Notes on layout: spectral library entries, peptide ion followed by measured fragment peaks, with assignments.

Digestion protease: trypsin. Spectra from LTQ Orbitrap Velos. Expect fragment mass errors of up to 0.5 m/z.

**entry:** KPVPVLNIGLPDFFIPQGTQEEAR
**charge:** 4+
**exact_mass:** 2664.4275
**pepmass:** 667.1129
Peak m/z  rel. int.  assignment
431.46  11  b8++
499.35  18
502.39  8
504.33  12  y4
507.64  9
508.37  100  y9++
516.50  85  b10++
537.17  8
539.72  57
555.97  8
590.34  8
620.35  15
621.39  9
622.52  12  b12++
623.40  11
626.14  11
629.27  9
630.23  9
631.21  15
632.31  14
634.25  8
635.25  8
638.39  11
640.68  10
644.22  13
645.04  13
646.11  11
647.35  12
648.40  21
649.38  29
650.32  10
653.72  14
654.68  19
655.57  15
656.73  9
657.51  11
687.24  13
688.08  10
695.70  9
727.56  9
733.38  11  y6
748.45  12  b7
752.59  11
759.29  9
760.67  8
769.63  29  b14++ or y13++
770.46  8
773.07  8
787.70  9
790.42  20  y7
791.38  10  y7 13C
809.06  57  y14-H2O++
810.05  10
817.66  61
818.48  38
826.15  76  b15++
827.03  18
893.81  9
903.08  24  y16++
918.51  11  y8 or b9
938.66  9  b17++
1015.49  17  y9
1031.61  34  b10
1032.59  17  b10 13C
//
P(correct): 99%

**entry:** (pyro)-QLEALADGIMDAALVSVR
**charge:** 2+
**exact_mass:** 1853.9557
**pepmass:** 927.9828
Peak m/z  rel. int.  assignment
361.24  76  y3
362.23  10  y3 13C
425.35  10  b4
460.32  33  y4
538.34  16  b5
573.37  40  y5
574.36  12  y5 13C
608.53  11
609.39  14  b6
618.39  15
644.47  17  y6
665.05  15
700.72  14
715.56  11  y7
780.36  8
781.37  14  b8
804.47  8
828.57  9
830.53  23  y8
831.57  8  y8 13C
832.59  8
866.22  8
894.36  44  b9
895.38  22  b9 13C
909.67  15
910.60  12
961.57  46  y9
962.54  20  y9 13C
997.40  8  a10
998.51  10
1025.37  13  b10
1026.56  12
1068.44  14
1069.65  9
1074.77  29
1077.11  7
1084.27  7
1110.77  9
1111.66  11
1131.61  13  y11
1132.58  7  y11 13C
1141.89  7
1149.33  13
1153.92  8
1154.79  18
1189.80  17
1190.74  12
1211.72  13  b12
1212.54  8  b12 13C
1215.53  7
1216.62  9
1246.51  15
1247.54  15
1282.50  30  b13
1283.57  16  b13 13C
1317.78  13  y13
1395.57  32  b14
1396.61  22  b14 13C
1494.12  9
1494.76  100  b15
1495.72  76  b15 13C
1496.69  24
1581.93  8  b16
1582.88  8  b16 13C
//
P(correct): 99%